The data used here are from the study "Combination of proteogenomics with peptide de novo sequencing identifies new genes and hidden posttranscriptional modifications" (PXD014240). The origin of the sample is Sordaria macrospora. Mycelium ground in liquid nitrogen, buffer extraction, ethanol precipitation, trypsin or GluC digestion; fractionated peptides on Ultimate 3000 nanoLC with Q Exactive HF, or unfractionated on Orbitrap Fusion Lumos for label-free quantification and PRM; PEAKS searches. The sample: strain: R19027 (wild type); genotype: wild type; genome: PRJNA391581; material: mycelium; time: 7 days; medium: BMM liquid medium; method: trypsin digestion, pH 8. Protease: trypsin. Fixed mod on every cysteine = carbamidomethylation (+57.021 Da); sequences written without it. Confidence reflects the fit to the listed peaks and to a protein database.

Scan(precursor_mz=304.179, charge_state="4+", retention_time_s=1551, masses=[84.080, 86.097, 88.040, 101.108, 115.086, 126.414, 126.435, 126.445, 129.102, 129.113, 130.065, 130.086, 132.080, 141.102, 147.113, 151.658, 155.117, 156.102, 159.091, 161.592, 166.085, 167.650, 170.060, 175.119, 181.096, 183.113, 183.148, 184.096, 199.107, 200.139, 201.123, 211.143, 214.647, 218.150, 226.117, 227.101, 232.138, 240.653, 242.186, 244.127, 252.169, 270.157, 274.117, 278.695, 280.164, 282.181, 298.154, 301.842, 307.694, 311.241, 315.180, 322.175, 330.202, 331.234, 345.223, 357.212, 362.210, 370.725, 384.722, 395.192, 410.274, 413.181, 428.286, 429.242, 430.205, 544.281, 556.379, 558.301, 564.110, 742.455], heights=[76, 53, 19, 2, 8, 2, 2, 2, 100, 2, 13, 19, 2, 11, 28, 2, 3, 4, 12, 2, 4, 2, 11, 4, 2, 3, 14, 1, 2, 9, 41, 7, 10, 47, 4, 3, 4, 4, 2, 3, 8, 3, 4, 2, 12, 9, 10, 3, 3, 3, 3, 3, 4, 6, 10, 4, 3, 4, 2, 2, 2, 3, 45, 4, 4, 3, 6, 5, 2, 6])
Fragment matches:
147.113 y1 +K
218.150 y2 +A
331.234 y3 +I
428.286 y4 +P
214.647 y4++
556.379 y5 +K
278.695 y5++
742.455 y6 +W
429.242 y7++ +D
357.212 b3 +DIK
129.102 y1-H2O
130.086 y1-NH3
200.139 y2-H2O
410.274 y4-H2O
88.040 a1
201.123 a2
183.148 internal PI-CO
211.143 internal PI
242.186 internal IK
244.127 internal KD
282.181 internal PIA
315.180 internal WK
430.205 internal KDW
558.301 internal KDWK
84.080 K-NH3 immonium
86.097 L/I immonium
101.108 K immonium
159.091 W immonium
First choice: DIKDWKPIAK (0.99)
Mods: none
Calculated mass: 1212.6867 Da
Share of listed intensity explained: 75%
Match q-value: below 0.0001
Observed mass: 1212.687 Da
Order not fixed by the main ion series: D1-K3